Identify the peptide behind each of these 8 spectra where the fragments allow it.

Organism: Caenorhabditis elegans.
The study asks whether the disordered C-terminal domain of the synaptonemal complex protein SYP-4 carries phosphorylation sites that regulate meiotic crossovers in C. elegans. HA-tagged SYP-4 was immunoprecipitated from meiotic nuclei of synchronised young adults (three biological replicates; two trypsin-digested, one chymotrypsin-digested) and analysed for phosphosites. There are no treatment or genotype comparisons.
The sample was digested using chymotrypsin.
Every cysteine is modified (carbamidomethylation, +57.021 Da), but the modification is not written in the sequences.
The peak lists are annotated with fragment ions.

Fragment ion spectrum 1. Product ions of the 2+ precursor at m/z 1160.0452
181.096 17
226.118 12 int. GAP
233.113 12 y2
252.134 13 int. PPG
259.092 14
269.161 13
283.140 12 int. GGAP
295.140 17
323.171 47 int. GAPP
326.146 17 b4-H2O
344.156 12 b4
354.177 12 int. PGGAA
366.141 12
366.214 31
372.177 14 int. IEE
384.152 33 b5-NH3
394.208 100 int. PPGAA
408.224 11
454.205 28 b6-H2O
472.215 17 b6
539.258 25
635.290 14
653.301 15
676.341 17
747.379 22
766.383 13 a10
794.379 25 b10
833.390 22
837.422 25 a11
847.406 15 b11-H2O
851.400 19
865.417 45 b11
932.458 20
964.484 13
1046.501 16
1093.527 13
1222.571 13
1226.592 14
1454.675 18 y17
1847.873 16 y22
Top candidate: QSAGGAPPGAAPGGAAGGAGGPTIEEVD (0.60); another sequence or form (0.40)
Neutral mass: 2318.076 Da

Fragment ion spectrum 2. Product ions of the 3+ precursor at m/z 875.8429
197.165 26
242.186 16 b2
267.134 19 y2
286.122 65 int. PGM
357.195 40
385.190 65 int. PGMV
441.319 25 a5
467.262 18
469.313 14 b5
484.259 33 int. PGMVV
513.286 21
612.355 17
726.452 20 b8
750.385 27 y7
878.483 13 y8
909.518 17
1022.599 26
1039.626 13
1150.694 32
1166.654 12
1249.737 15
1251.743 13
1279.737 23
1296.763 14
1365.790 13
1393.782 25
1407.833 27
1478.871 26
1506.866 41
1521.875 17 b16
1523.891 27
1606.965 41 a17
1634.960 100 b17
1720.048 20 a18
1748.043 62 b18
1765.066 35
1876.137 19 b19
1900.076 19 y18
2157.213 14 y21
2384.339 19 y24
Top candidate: KIGGIGTVPVGRVETGIIKPGMVVTF (0.90)
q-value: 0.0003
Neutral mass: 2624.507 Da

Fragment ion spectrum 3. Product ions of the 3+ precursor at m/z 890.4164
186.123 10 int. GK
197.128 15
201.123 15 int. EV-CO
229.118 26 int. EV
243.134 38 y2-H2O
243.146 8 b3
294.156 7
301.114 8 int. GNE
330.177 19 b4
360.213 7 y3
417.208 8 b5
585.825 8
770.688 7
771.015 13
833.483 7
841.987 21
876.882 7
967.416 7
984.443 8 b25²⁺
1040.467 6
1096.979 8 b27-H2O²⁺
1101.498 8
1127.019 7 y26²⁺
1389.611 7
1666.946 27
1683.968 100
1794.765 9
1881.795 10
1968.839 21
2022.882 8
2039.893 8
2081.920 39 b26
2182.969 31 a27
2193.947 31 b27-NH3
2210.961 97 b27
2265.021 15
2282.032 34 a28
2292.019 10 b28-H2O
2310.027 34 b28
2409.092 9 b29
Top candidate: GGKSSGSSSSGSGSGSGKRGGGGSGNEVVEL (0.90)
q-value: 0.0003
Neutral mass: 2668.227 Da

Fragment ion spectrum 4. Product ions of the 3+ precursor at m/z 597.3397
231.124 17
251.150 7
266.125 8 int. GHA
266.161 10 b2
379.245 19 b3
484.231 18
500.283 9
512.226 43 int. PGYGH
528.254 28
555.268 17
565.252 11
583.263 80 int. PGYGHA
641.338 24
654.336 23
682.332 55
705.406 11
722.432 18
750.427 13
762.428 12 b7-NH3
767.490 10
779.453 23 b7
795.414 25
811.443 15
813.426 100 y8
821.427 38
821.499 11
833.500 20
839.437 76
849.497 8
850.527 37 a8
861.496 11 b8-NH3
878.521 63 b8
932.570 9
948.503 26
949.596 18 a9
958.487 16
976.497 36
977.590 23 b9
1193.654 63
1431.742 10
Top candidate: KHLKSGQVVPGYGHAVL (0.90)
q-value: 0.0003
Neutral mass: 1788.997 Da

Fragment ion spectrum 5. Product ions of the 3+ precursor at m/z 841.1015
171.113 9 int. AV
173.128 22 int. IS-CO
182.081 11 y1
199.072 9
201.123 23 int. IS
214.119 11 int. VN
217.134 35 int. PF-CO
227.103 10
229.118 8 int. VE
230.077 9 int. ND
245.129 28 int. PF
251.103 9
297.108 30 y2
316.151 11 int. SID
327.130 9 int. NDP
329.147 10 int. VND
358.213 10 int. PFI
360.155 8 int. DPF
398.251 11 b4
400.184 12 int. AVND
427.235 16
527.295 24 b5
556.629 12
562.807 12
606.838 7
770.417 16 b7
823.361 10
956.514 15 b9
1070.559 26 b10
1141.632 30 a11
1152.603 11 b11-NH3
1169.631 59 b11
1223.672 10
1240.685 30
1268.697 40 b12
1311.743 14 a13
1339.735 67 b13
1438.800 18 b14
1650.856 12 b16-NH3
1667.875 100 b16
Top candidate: RAAVEKDSVNVVAVNDPFISIDY (0.99)
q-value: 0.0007
Neutral mass: 2520.283 Da

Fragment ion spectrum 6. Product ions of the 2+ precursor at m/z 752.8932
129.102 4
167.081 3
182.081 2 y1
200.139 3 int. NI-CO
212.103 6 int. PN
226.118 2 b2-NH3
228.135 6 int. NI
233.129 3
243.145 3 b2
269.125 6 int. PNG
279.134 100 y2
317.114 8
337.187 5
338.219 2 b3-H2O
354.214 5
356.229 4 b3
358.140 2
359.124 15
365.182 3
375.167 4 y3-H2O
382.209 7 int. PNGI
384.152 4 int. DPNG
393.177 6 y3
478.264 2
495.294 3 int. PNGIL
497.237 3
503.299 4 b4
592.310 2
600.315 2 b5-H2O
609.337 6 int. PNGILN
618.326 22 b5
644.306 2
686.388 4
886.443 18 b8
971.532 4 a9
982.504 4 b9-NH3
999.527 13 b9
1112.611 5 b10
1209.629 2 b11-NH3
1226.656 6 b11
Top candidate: KNIFDPNGILNPY (0.99)
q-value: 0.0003
Neutral mass: 1503.772 Da

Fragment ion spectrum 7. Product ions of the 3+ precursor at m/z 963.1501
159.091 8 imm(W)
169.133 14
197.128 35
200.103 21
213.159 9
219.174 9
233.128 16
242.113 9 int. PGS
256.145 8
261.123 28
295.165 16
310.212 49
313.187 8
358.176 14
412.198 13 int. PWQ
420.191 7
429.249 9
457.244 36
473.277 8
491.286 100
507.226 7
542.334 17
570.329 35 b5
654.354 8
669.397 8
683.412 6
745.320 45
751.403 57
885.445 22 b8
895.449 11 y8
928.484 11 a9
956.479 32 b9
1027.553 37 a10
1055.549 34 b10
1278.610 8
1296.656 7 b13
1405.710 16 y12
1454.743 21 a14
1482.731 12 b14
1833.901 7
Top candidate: SRIVNGEEAVPGSWPWQVSLQDKTGF (0.90)
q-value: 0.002
Neutral mass: 2886.428 Da

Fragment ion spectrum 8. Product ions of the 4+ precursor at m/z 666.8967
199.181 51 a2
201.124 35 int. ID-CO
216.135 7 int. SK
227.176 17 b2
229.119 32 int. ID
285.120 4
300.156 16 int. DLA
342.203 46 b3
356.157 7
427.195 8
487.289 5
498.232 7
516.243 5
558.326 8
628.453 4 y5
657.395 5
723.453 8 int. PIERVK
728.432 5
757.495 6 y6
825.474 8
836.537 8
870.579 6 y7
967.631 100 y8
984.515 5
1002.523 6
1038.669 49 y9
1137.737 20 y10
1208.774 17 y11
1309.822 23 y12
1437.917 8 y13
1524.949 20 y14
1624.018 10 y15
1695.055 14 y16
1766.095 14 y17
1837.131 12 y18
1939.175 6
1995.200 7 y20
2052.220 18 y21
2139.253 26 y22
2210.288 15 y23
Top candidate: LIDLASGGTAAAVSKTAVAPIERVKLL (0.99)
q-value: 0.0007
Neutral mass: 2663.558 Da